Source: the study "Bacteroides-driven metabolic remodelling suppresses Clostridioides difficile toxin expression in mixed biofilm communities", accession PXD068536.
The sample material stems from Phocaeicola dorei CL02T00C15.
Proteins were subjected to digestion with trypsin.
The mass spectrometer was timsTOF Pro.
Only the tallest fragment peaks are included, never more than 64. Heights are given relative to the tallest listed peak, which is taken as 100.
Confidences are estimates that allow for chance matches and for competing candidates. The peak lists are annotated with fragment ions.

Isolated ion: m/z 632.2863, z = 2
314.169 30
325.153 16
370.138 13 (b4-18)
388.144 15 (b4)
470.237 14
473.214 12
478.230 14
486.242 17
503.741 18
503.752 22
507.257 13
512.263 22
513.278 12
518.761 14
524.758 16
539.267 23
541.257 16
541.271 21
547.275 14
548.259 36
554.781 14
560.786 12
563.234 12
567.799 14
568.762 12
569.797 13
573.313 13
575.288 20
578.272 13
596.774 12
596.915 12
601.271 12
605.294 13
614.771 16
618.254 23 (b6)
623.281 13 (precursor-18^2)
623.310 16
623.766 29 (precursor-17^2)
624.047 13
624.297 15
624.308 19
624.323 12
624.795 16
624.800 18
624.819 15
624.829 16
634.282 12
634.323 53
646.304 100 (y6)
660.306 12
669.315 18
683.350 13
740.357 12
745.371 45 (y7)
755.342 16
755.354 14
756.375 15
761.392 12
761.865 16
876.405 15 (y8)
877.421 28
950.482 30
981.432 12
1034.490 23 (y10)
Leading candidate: NDGTMVPEGESK
ID confidence: high
Mass error: +10.4 ppm; Explained intensity: 23%; Bonds covered: 4 of 11